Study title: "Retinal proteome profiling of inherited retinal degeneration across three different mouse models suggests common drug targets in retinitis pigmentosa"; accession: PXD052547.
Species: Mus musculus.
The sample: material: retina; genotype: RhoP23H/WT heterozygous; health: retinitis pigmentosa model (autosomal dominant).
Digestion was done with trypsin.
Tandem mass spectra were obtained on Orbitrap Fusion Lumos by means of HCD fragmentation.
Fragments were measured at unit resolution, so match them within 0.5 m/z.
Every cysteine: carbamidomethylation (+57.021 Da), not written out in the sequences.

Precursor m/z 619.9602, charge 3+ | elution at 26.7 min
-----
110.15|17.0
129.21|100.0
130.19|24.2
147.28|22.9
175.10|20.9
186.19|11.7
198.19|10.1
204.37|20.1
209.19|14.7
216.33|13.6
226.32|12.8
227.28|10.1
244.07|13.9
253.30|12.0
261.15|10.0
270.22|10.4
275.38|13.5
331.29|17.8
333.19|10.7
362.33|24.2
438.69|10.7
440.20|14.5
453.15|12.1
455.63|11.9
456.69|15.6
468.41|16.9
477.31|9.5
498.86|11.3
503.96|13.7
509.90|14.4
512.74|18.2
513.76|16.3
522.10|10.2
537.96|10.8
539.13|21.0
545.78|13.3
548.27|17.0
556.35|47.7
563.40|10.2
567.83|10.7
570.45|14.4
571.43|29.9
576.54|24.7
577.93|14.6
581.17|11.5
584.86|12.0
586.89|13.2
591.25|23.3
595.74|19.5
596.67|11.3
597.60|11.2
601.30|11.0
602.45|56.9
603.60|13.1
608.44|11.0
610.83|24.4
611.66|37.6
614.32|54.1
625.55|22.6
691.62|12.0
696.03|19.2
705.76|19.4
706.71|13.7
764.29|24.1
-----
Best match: SKDHAEDKLQN(deam)NDSAGK, probability 0.65; alternatively SKDHAEDKLQ(deam)NNDSAGK, probability 0.20; alternatively SKDHAEDKLQNN(deam)DSAGK, probability 0.10
Protein: Serine/arginine-rich splicing factor 4 (Srsf4, Q8VE97)
Measured neutral mass: 1856.859 Da
Explained peaks under the best match: immonium H (110.15); y1-H2O (129.21); y1 (147.28); b2-H2O (198.19); y2 (204.37); b2 (216.33); y3 (275.38); b3 (331.29); y4 (362.33); b4 (468.41); y5 (477.31); y6 or y16^3 (591.25); parent-H2O^3 (614.32); b12^2 (691.62); y13^2 (696.03)